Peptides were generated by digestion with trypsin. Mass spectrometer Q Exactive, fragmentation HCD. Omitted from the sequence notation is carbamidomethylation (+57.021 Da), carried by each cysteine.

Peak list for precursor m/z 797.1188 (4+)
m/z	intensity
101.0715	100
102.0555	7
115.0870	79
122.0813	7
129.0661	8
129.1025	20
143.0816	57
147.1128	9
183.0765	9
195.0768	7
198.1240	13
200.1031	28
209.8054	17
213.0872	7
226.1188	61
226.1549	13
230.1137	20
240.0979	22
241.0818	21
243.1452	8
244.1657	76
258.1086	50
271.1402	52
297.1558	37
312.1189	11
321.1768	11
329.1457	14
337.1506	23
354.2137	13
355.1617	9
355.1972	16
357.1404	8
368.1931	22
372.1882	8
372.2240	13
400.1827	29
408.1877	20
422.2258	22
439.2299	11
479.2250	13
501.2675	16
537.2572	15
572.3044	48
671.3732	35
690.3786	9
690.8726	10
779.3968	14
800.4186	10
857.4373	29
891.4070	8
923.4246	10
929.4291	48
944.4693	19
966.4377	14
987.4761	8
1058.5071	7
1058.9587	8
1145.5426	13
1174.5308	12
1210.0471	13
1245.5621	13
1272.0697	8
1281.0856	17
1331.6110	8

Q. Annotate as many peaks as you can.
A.
* 101.0715 = Imm-Q
* 102.0555 = Imm-E
* 115.0870 = a2
* 129.1025 = y1-H2O
* 143.0816 = b2
* 147.1128 = y1
* 198.1240 = PQ-CO internal
* 200.1031 = AQ internal
* 226.1188 = PQ internal
* 226.1549 = y2-H2O
* 230.1137 = AAS internal
* 240.0979 = QE-H2O internal
* 243.1452 = a3
* 244.1657 = y2
* 258.1086 = QE internal
* 271.1402 = b3
* 297.1558 = PQA internal
* 329.1457 = AQE internal
* 337.1506 = QEP-H2O internal
* 354.2137 = y3-H2O
* 355.1617 = QEP internal
* 355.1972 = y3-NH3
* 368.1931 = PQAA internal
* 372.1882 = a4
* 372.2240 = y3
* 400.1827 = b4
* 439.2299 = PQAAA internal
* 479.2250 = b5-H2O
* 501.2675 = y4
* 572.3044 = y5
* 671.3732 = y6
* 800.4186 = y7
* 857.4373 = y8
* 923.4246 = y17²⁺
* 929.4291 = y27³⁺
* 944.4693 = y9
* 987.4761 = y18²⁺
* 1058.5071 = y10
* 1145.5426 = y11
* 1174.5308 = y22²⁺
* 1210.0471 = y23²⁺
* 1245.5621 = y24²⁺
* 1272.0697 = y25-H2O²⁺
* 1281.0856 = y25²⁺
* 1331.6110 = y13

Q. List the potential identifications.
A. AAQEPQAAASGDDKKEQEGESNSGEVAEQPK (confidence 99%)

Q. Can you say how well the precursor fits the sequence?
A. The m/z calculates to 797.1171, so the error is +2.2 ppm.

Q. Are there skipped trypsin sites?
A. The enzyme failed to cut after K14 and K15, giving a count of 2.

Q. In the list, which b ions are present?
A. b2, b3 and b4.

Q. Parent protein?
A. Death-associated protein 1 (A0A1I8HH18), residues 36 to 66 (other genes whose proteins hold it: 2).